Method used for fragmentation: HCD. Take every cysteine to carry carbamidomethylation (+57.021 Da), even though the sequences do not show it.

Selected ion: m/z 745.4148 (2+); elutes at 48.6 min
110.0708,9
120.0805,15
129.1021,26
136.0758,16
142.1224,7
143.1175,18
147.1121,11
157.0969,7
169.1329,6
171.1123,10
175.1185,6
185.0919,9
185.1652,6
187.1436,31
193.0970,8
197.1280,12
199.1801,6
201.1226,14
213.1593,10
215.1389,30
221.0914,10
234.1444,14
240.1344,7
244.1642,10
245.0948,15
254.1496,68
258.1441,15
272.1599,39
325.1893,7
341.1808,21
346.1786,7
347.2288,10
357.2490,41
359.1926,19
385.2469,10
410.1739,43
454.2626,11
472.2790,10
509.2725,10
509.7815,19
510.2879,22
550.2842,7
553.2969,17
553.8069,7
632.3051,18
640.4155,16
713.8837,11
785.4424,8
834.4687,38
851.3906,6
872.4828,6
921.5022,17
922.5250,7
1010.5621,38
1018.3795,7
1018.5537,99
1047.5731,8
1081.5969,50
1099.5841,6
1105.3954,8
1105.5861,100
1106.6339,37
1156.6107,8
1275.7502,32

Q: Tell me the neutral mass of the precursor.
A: In daltons, 1488.815, from (m/z − 1.00728) × 2.

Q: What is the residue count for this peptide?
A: It contains 14 residues.

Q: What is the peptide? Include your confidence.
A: LTGISPSPNLYLSK
Reliability: 99%

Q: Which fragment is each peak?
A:
1105.5861 y10
1018.5537 y9
254.1496 b3-H2O
357.2490 a4
272.1599 b3
834.4687 y7
187.1436 a2
215.1389 b2
129.1021 y1-H2O
510.2879 y4
509.7815 y9 2+
359.1926 TGIS internal
143.1175 GI-CO internal
921.5022 y8
553.2969 y10 2+
136.0758 Imm-Y
258.1441 GIS internal
234.1444 y2
201.1226 IS internal
197.1280 b2-H2O
147.1121 y1
454.2626 b5-H2O
171.1123 GI internal
472.2790 b5
385.2469 b4
244.1642 a3
347.2288 y3
509.2725 PSPNL internal
185.0919 SP internal
157.0969 SP-CO internal
240.1344 GIS-H2O internal

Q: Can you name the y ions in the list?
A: y1, y2, y3, y4, y7, y8, y9 and y10.

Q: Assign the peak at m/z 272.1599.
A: You are looking at b3 at m/z 272.1599, which corresponds to the first 3 residues (LTG), charge 1+.

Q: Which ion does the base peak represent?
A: Ion y10 is the peak at m/z 1105.5861: the last 10 residues (SPSPNLYLSK), charge 1+.